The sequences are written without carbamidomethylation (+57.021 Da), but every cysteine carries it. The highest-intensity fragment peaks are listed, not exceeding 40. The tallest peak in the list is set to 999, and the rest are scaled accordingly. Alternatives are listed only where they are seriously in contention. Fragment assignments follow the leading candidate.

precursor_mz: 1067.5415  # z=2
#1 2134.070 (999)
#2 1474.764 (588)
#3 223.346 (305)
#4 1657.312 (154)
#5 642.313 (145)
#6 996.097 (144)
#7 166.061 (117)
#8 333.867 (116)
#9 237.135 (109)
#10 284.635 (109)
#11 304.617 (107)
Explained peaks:
b2	237.135
b6-H2O	642.313
y13	1474.764
prec	2134.070
Peptide call: VHGQTHPSLTTEEIEQLSK
P(correct): 0.60
Observed mass: 2133.068 Da

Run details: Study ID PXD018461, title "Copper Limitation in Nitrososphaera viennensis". The sample was prepared from Nitrososphaera viennensis EN76. Sample details: strain: EN76; material: cells; treatment: copper limitation (TETA chelator); time: 13 days; extract: TRIzol protein extract. Proteins were cut into peptides with trypsin. Measured on Q Exactive Plus. These are deconvoluted peaks, so an ion of higher charge, the precursor included, can appear at its 1+ m/z.